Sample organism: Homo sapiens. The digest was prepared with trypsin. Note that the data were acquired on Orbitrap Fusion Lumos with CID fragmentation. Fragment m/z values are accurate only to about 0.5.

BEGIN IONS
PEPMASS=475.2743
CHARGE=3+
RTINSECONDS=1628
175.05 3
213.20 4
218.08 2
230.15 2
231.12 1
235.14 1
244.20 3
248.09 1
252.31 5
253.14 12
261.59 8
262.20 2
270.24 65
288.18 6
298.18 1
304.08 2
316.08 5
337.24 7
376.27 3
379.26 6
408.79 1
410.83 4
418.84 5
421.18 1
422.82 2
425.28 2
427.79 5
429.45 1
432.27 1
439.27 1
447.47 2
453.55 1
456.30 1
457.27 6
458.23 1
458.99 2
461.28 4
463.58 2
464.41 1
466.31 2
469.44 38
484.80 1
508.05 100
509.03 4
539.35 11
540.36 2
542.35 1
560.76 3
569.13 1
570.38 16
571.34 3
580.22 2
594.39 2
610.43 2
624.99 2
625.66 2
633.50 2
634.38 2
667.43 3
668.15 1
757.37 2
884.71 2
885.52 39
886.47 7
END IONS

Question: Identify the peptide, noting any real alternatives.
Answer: (+229.16)-LNIPW(+31.99)NHIR
P(correct): 90%

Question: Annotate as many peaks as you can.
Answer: 175.05 is y1; 213.20 is y3 2+; 253.14 is y5 3+; 261.59 is y4-NH3 2+ or y4-H2O 2+; 270.24 is y4 2+ or y2-H2O; 288.18 is y2; 379.26 is y5 2+; 427.79 is y6 2+; 457.27 is b2; 458.23 is b2 isotope; 469.44 is parent-H2O 3+; 539.35 is y4; 540.36 is y4 isotope; 570.38 is b3; 571.34 is b3 isotope; 667.43 is b4; 885.52 is b5; 886.47 is b5 isotope